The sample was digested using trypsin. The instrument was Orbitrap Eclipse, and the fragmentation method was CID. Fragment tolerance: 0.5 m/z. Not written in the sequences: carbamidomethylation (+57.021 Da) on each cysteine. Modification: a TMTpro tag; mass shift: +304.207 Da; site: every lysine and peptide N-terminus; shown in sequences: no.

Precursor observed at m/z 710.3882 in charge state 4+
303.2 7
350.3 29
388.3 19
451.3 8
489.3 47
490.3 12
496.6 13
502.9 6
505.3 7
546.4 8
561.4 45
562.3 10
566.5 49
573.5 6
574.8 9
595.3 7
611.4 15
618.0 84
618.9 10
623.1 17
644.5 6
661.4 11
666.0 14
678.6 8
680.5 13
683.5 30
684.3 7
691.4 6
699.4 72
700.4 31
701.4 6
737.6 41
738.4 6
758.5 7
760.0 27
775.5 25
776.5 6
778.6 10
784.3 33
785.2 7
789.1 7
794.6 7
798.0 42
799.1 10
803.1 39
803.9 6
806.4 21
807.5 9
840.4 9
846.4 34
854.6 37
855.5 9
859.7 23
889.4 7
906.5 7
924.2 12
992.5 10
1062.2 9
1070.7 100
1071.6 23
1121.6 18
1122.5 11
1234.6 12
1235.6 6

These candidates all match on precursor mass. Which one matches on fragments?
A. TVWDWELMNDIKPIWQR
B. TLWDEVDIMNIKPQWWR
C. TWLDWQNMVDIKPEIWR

Option A.

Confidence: firm, 99%
Identified fragments: 303.2 y2, 350.3 y5 2+, 489.3 y3, 490.3 y3 M+1, 505.3 b2, 561.4 b6 2+, 566.5 y6 2+, 573.5 y11 3+, 618.0 b7 2+, 623.1 y7 2+, 678.6 y13 3+, 680.5 y8 2+, 683.5 b8 2+, 691.4 b3, 699.4 y5, 700.4 y5 M+1, 737.6 y9 2+, 798.0 b10 2+, 803.1 y10 2+, 806.4 b4, 807.5 b4 M+1, 854.6 b11 2+, 859.7 y11 2+, 924.2 y12 2+, 992.5 b5, 1070.7 b12 2+, 1121.6 b6, 1122.5 b6 M+1, 1234.6 b7, 1235.6 b7 M+1